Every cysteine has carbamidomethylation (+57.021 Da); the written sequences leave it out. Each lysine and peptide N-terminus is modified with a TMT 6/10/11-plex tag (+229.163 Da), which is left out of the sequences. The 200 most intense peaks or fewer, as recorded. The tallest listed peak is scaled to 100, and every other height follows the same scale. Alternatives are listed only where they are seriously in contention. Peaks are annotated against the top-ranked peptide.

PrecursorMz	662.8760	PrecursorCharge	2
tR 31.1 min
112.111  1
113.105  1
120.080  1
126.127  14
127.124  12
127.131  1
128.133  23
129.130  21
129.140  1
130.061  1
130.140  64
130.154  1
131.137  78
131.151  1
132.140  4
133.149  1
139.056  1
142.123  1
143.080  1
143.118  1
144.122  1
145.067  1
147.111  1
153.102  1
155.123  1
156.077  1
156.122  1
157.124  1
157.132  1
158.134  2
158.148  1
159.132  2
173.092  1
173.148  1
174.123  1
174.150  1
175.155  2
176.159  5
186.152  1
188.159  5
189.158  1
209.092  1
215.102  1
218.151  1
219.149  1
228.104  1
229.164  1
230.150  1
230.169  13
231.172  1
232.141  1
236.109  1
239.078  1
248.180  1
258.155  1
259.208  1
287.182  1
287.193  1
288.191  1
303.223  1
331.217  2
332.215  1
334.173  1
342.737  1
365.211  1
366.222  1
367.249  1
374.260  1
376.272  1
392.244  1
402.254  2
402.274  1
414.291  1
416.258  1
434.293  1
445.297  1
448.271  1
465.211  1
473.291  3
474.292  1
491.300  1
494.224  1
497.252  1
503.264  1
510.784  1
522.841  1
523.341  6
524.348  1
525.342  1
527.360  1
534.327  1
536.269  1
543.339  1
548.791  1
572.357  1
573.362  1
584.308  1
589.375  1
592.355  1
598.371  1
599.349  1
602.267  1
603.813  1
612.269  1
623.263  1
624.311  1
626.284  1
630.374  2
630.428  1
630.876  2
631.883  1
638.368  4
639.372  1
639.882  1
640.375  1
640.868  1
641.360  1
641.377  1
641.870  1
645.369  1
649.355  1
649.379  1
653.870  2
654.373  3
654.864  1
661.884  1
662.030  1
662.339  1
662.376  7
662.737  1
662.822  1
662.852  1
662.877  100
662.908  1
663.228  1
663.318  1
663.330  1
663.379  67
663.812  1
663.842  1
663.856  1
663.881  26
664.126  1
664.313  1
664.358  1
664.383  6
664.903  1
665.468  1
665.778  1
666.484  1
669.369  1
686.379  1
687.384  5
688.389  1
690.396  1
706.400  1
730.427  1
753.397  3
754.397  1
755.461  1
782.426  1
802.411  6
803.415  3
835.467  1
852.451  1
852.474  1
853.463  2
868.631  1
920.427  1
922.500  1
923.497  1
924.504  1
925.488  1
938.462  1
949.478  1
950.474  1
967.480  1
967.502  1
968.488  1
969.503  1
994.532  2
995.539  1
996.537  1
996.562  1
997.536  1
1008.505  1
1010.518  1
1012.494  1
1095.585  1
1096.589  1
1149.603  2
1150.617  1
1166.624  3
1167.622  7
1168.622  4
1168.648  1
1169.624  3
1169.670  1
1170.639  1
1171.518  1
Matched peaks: y1 (376.272), y2 (523.341), y3 (638.368), y4 (753.397), y5 (852.451), y6 (923.497), y7 (994.532), b1 (331.217), b2 (402.254), b3 (473.291), b4 (572.357), b5 (687.384), b6 (802.411), b7 (949.478), b5-H2O (669.369), a1 (303.223), a2 (374.260), a3 (445.297), parent-H2O^2 (653.870), parent^2 (662.877), immonium F (120.080), cleaved tag (230.169), reporter (126.127), reporter (127.124), reporter (127.131), reporter (128.133), reporter (129.130), reporter (129.140), reporter (130.140), reporter (131.137), reporter (131.151), reporter isotope (132.140), cleaved tag isotope (231.172), b3 isotope (474.292), y2 isotope (524.348), y3 isotope (639.372), y3 2nd isotope (640.375), b5 isotope (688.389), y4 isotope (754.397), b6 isotope (803.415), b7 isotope (950.474), y7 isotope (995.539), y7 2nd isotope (996.537), y7 3rd isotope (997.536)
Proposed sequence: TAAVDDFK, near certain, 99%
Chemical formula: C54[13C]8H99N11[15N]2O18
Calculated monoisotopic mass: 1323.7440 Da
Cleavages seen: 7 of 7
Measured neutral mass: 1323.737 Da

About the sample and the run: Conditions of this sample: organism: Haematococcus pluvialis; material: extracellular vesicles from culture medium; treatment: high light (350 µmol/m2/s) and sodium acetate (45 mM) stress; extract: exosome protein extraction kit, tryptic peptides; method: TMT labelling, HPLC fractionation, LC-MS/MS. Protease: trypsin.